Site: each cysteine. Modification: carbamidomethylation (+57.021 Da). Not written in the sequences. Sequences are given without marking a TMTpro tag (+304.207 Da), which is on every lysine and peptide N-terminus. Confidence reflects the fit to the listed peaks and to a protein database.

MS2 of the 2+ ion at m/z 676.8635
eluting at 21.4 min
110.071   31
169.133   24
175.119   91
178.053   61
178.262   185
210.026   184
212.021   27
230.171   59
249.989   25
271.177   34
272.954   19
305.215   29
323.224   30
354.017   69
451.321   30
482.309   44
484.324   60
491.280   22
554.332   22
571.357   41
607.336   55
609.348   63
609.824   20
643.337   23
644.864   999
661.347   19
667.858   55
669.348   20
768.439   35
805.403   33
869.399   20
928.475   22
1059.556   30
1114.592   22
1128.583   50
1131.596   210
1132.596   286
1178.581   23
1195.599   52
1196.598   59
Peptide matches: {"SENM(+15.99)SPVLR": 0.90}
Modified residues: oxidation on M4 | Chemical formula: C50[13C]7H98N14[15N]2O19S | Calculated monoisotopic mass: 1351.7090 Da | Matched intensity: 46% | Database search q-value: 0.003 | Organism: Mus musculus | Precursor neutral mass: 1351.712 Da
Marked peaks:
110.071   31 = unassigned
169.133   24 = unassigned
175.119   91 = y1
178.053   61 = unassigned
178.262   185 = unassigned
210.026   184 = unassigned
212.021   27 = unassigned
230.171   59 = unassigned
249.989   25 = unassigned
271.177   34 = y2-NH3
272.954   19 = unassigned
305.215   29 = intact tag
323.224   30 = unassigned
354.017   69 = unassigned
451.321   30 = unassigned
482.309   44 = unassigned
484.324   60 = y4
491.280   22 = unassigned
554.332   22 = y5-NH3
571.357   41 = y5
607.336   55 = a3
609.348   63 = unassigned
609.824   20 = unassigned
643.337   23 = unassigned
644.864   999 = prec-CH4SO^2
661.347   19 = unassigned
667.858   55 = prec-H2O^2
669.348   20 = unassigned
768.439   35 = y7-CH4SO
805.403   33 = b5-CH4SO
869.399   20 = b5
928.475   22 = unassigned
1059.556   30 = unassigned
1114.592   22 = unassigned
1128.583   50 = unassigned
1131.596   210 = unassigned
1132.596   286 = unassigned
1178.581   23 = unassigned
1195.599   52 = unassigned
1196.598   59 = unassigned

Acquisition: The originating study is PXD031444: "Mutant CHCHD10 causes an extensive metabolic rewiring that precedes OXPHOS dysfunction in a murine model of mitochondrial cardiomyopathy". Species of origin: Mus musculus. Recorded for this sample: material: heart. The sample was digested using trypsin. Recorded with HCD fragmentation (instrument: Orbitrap Fusion Lumos).